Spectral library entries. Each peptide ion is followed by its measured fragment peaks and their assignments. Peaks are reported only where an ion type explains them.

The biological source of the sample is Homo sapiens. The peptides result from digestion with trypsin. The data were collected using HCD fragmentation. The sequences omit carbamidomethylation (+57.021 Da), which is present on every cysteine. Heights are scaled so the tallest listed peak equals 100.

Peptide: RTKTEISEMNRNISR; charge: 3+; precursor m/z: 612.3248
102.055 ... 11.6 "imm E"
112.087 ... 4.8 "imm R-NH3"
157.108 ... 10.8 "y1-H2O"
158.093 ... 4.7 "y1-NH3"
175.119 ... 29.4 "y1"
245.124 ... 2.9 "y2-NH3"
375.237 ... 3.4 "y3"
445.736 ... 24.2 "y7²⁺"
489.279 ... 3.8 "y4"
606.319 ... 28.1 "parent-H2O³⁺"
606.649 ... 100.0 "parent-NH3³⁺"
610.317 ... 13.6 "y10²⁺"
616.341 ... 8.0 "b5"
628.358 ... 3.5 "y5-NH3"
725.361 ... 4.9 "y12²⁺"
787.412 ... 3.7 "b13²⁺"
789.407 ... 5.0 "y13²⁺"
821.920 ... 10.8 "b14-H2O²⁺"
830.932 ... 8.6 "b14²⁺"
839.930 ... 24.3 "y14²⁺"
873.432 ... 3.1 "y7-NH3"
945.501 ... 4.2 "b8"
1089.520 ... 3.1 "y9-NH3"
Reliability: 99%

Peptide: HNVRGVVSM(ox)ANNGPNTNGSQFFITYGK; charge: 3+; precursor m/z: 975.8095
110.071 ... 28.8 "imm H"
120.081 ... 21.4 "imm F"
136.076 ... 13.8 "imm Y"
204.134 ... 66.9 "y2"
252.109 ... 16.0 "b2"
367.197 ... 60.7 "y3"
468.245 ... 100.0 "y4"
498.757 ... 23.5 "b9²⁺"
534.275 ... 21.0 "b10²⁺"
581.329 ... 26.1 "y5"
591.296 ... 32.9 "b11²⁺"
648.315 ... 44.9 "b12²⁺"
676.828 ... 66.6 "b13²⁺"
728.399 ... 26.1 "y6"
762.434 ... 30.7 "b7"
773.873 ... 19.2 "b15-NH3²⁺"
782.373 ... 29.4 "b15²⁺"
787.387 ... 22.2 "y14²⁺"
787.891 ... 31.5 "y14²⁺ M+1"
815.896 ... 22.5 "y15²⁺"
875.475 ... 26.4 "y7"
970.132 ... 68.9 "parent-NH3³⁺"
1003.529 ... 23.7 "y8"
1067.547 ... 21.4 "b10"
1099.517 ... 25.6 "b21²⁺"
1147.579 ... 45.4 "y10"
1164.552 ... 22.8 "b11-NH3"
1173.050 ... 22.2 "b22²⁺"
1181.592 ... 34.3 "b11"
1261.628 ... 41.7 "y11"
1295.625 ... 33.9 "b12"
1352.651 ... 19.4 "b13"
1353.653 ... 27.8 "b13 M+1"
1362.676 ... 33.7 "y12"
1573.767 ... 27.3 "y14"
Reliability: 99%